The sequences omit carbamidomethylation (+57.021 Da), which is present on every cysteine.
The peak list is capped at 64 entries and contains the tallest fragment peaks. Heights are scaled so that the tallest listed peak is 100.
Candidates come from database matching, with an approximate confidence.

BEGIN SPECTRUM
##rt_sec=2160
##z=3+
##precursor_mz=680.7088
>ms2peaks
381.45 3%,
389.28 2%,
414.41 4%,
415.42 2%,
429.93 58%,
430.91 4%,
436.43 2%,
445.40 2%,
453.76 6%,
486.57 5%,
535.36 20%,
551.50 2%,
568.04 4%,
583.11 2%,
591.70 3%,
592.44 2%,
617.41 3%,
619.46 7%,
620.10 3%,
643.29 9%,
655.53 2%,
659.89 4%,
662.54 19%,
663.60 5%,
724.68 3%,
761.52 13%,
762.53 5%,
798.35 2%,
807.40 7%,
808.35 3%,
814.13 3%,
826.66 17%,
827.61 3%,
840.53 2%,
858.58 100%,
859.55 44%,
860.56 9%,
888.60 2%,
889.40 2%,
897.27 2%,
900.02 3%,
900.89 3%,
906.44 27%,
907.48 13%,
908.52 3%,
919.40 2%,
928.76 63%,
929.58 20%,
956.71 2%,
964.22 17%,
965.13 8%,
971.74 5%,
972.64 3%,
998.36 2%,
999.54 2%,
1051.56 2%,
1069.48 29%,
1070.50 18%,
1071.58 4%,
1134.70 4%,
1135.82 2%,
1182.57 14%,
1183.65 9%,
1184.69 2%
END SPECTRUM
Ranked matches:
  IAGM(ox)GFDVVYLPPIHPIGK (near certain)
Chemical formula: C97H150N22O24S; Monoisotopic mass: 2039.0914 Da; Share of listed intensity explained: 79%; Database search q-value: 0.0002; Protein match: Alpha-1,4-glucan:maltose-1-phosphate maltosyltransferase (glgE, P9WQ17); Position in protein: 266-284; Protein's organism: Mycobacterium tuberculosis; Residues whose order the peaks leave open: G5-F6, D7-V8, P13-H15, P16-K19
Assigned peaks:
414.41 → y4
761.52 → y7
381.45 → y7^2+
858.58 → y8
429.93 → y8^2+
971.74 → y9
1134.70 → y10
568.04 → y10^2+
617.41 → y11^2+
724.68 → y13^2+
826.66 → y15^2+
900.02 → y16^2+
928.76 → y17^2+
964.22 → y18^2+
643.29 → y18^3+
807.40 → b8
906.44 → b9
453.76 → b9^2+
1069.48 → b10
535.36 → b10^2+
1182.57 → b11
814.13 → b15^2+
762.53 → y7 isotope
808.35 → b8 isotope
859.55 → y8 isotope
907.48 → b9 isotope
972.64 → y9 isotope
1070.50 → b10 isotope
1135.82 → y10 isotope
1183.65 → b11 isotope

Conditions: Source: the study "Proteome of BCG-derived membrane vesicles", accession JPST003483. Sampled organism(s): Mycobacterium tuberculosis variant bovis BCG. Digestion: trypsin. Recorded on LTQ Orbitrap Velos Pro. MS2 resolution: low (0.5 m/z tolerance).